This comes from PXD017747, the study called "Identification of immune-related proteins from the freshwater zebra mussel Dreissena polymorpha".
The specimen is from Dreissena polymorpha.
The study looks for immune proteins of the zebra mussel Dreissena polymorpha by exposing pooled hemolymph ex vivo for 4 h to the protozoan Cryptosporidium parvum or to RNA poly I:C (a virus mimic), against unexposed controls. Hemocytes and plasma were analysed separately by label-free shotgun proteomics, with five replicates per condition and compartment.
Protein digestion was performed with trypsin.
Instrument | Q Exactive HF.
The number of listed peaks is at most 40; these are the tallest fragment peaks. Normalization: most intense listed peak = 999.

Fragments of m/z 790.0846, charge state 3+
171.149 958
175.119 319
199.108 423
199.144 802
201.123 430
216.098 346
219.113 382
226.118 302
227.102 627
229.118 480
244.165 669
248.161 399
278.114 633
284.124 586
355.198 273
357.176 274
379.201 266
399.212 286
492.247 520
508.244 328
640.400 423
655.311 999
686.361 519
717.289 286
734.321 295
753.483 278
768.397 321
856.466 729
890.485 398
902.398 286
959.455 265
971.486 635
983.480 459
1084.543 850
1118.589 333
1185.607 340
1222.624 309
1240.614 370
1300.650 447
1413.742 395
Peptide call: VVVEESQALLDTLDGISTVHSR
Confidence: 0.90
Other contenders: none
PTMs: none | Molecular formula: C101H170N28O37 | Theoretical neutral mass: 2367.2282 Da | Backbone bonds with an ion: 9 of 21 | Source protein: 26S proteasome non-ATPase regulatory subunit 13 (DPMN_040898, A0A9D4CXK3) | Location: 135-156 | Species: Dreissena polymorpha | Precursor neutral mass: 2367.232 Da | Order not shown by the fragments: V3-L9, T12-L13, G15-I16, S17-V19, H20-S21
Peak assignments: a(2) 171.149; y(1) 175.119; b(2) 199.144; y(3) 399.212; y(6) 686.361; y(8) 856.466; y(9) 971.486; y(11) 1185.607; y(12) 1300.650; y(13) 1413.742